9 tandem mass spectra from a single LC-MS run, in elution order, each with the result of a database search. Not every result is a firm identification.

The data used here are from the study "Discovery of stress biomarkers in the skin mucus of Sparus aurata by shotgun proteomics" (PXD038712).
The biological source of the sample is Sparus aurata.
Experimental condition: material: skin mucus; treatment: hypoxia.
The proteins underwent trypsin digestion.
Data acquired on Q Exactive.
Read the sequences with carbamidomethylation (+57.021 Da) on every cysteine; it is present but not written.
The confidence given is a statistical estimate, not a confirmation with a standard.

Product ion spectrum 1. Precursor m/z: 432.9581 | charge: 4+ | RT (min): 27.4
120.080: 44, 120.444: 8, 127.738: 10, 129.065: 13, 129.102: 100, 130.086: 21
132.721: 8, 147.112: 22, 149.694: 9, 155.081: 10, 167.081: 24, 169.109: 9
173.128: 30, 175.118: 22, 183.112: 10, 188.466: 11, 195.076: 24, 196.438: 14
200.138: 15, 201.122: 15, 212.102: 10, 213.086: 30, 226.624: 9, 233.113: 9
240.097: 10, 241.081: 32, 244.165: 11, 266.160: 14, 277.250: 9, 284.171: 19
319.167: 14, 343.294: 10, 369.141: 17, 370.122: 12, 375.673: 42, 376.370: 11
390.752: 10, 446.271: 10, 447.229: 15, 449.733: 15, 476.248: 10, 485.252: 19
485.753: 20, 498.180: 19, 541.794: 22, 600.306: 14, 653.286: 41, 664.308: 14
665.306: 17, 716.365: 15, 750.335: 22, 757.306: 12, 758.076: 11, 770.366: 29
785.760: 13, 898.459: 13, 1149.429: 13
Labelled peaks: 147.112 y_1 +K, 284.171 y_2 +H, 770.366 y_6, 898.459 y_7 +K, 449.733 y_7²⁺, 485.252 y_8²⁺ +A, 541.794 y_9²⁺ +L, 129.102 y_1-H2O, 130.086 y_1-NH3, 266.160 y_2-H2O, 319.167 y_5-H2O²⁺, 476.248 y_8-H2O²⁺, 240.097 b_2-H2O, 241.081 b_2-NH3, 369.141 b_3-H2O, 370.122 b_3-NH3, 498.180 b_4-H2O, 485.753 y_8²⁺ iso1
Ranking:
* QEEEMLAKDEELHK (0.90)
Bonds covered: 6 of 13
Residues the ladder does not order: Q1-M5, D9-L12

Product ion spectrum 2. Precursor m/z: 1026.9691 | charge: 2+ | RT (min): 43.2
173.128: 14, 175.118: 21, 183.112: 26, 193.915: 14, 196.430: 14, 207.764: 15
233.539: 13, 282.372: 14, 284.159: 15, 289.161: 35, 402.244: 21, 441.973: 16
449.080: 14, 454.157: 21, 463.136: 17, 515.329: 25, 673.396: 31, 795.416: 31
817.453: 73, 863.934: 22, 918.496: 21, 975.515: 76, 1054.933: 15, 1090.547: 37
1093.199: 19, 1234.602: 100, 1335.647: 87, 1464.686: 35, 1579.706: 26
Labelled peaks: 175.118 y_1 +R, 289.161 y_2 +N, 402.244 y_3 +L, 515.329 y_4 +L, 673.396 y_6 +GT, 817.453 y_8 +GS, 918.496 y_9 +T, 1464.686 y_15, 1579.706 y_16 +D, 183.112 b_2-H2O, 173.128 a_2
Ranking:
* VTEGSDGTGSDETGSGTLLNR (0.90)
Bonds covered: 9 of 20
Residues the ladder does not order: V1-S5, G7-E12, G14-S15, G16-T17

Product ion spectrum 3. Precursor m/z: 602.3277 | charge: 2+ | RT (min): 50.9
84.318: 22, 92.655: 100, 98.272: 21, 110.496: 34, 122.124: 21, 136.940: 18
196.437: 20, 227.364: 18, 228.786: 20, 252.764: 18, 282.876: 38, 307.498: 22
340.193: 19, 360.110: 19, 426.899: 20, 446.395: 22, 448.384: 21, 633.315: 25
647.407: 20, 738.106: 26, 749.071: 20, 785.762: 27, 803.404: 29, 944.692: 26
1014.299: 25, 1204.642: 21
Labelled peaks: 803.404 y_6, 633.315 b_6-H2O
Ranking:
* ISSISYHQIR (0.60)

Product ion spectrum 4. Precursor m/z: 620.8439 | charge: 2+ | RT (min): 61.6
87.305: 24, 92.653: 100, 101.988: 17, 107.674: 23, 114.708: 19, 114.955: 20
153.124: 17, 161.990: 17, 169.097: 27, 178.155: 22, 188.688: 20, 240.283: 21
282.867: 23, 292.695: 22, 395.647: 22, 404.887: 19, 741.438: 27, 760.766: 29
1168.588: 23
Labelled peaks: 741.438 y_7, 169.097 b_2 +AP
Ranking:
* APPHPLTPGPTR (0.60)

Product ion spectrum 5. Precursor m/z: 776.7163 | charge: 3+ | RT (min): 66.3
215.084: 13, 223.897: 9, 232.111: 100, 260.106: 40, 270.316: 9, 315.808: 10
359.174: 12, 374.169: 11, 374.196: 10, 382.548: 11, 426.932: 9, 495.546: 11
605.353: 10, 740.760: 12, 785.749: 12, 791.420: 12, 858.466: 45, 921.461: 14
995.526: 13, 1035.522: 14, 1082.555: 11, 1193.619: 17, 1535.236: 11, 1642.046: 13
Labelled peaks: 858.466 y_8, 995.526 y_9 +H, 260.106 b_2 +CV, 359.174 b_3 +V, 232.111 a_2, 374.169 internal GSQT
Ranking:
* CVVEMEGSQTVLHPAITNTNK (0.60)

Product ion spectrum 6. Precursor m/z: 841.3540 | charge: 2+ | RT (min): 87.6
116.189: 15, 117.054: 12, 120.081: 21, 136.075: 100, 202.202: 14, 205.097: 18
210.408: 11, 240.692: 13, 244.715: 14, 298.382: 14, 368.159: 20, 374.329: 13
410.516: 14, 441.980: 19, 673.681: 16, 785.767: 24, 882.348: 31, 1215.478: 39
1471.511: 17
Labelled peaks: 882.348 y_7, 1215.478 y_10 +DFA, 205.097 b_2 +FG, 368.159 b_3 +Y, 120.081 immonium F, 136.075 immonium Y
Ranking:
* FGYVDFASEEDM[+15.9949]QK (0.90)
Bonds covered: 4 of 13
Residues the ladder does not order: F1-G2, D5-A7, S8-K14

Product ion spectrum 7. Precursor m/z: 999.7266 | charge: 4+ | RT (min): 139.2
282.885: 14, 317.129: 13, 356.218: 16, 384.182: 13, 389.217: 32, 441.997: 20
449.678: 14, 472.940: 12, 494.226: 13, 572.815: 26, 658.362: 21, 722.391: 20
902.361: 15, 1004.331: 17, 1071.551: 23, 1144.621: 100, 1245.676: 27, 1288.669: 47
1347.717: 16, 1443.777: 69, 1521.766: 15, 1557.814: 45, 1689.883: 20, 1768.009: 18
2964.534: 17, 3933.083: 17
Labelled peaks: 1144.621 y_9, 572.815 y_9²⁺, 1245.676 y_10 +T, 1443.777 y_12 +PT, 722.391 y_12²⁺, 1557.814 y_13 +N, 389.217 b_3 +FLQ, 317.129 internal NMA
Ranking:
* FLQMCDSKEEGVDGDNVNMAVVNPTTPAQYFHLLR (0.60)

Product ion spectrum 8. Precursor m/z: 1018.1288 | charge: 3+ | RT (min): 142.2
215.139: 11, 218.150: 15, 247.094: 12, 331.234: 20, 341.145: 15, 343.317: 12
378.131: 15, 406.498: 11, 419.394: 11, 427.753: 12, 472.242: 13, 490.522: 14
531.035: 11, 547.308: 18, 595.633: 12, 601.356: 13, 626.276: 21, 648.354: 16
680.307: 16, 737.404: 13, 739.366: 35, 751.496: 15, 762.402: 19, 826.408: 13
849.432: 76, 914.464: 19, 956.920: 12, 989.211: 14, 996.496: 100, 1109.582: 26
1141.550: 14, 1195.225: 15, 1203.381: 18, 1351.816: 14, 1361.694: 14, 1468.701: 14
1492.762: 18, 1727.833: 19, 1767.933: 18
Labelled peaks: 218.150 y_2 +AK, 331.234 y_3 +L, 547.308 y_5 +SE, 648.354 y_6 +T, 762.402 y_7 +N, 849.432 y_8 +S, 996.496 y_9 +F, 1109.582 y_10 +L, 1468.701 y_13 +DDE, 472.242 b_4, 914.464 b_9, 341.145 b_3-H2O, 626.276 b_6-NH3, 739.366 b_7-NH3, 826.408 b_8-NH3, 1141.550 b_11-H2O, 215.139 internal TL, 378.131 internal DFD
Ranking:
* QETLGNISAMNYDFDDELFSNTSELAK (0.90)
Bonds covered: 11 of 26
Residues the ladder does not order: Q1-L4, G5-A9, M10-F14, D15-E17, S23-E24, A26-K27

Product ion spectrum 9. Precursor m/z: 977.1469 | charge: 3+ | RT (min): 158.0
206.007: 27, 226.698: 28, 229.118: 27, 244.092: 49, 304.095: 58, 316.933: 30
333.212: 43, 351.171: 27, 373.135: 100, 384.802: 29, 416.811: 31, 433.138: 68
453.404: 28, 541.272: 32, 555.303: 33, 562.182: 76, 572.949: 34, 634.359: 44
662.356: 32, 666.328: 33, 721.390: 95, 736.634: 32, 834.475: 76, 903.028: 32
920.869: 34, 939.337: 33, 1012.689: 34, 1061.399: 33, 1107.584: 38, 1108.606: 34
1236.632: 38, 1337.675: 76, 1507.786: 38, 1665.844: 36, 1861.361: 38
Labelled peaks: 333.212 y_3 +SVK, 634.359 y_6 +GIM, 721.390 y_7 +S, 834.475 y_8 +L, 1107.584 y_10 +CI, 1236.632 y_11 +E, 1337.675 y_12 +T, 1507.786 y_14 +GL, 1665.844 y_16 +GT, 304.095 b_2 +[+42.0106]-M[+15.9949]N, 433.138 b_3 +E, 562.182 b_4 +E, 939.337 b_7 +YDV, 244.092 internal NE, 373.135 internal NEE
Ranking:
* [+42.0106]-M[+15.9949]NEEYDVIVLGTGLTECILSGIMSVK (0.99)
Bonds covered: 13 of 25
Residues the ladder does not order: M1-N2, Y5-V7, I8-L10, G11-T12, G13-L14, C17-I18, G21-M23, S24-K26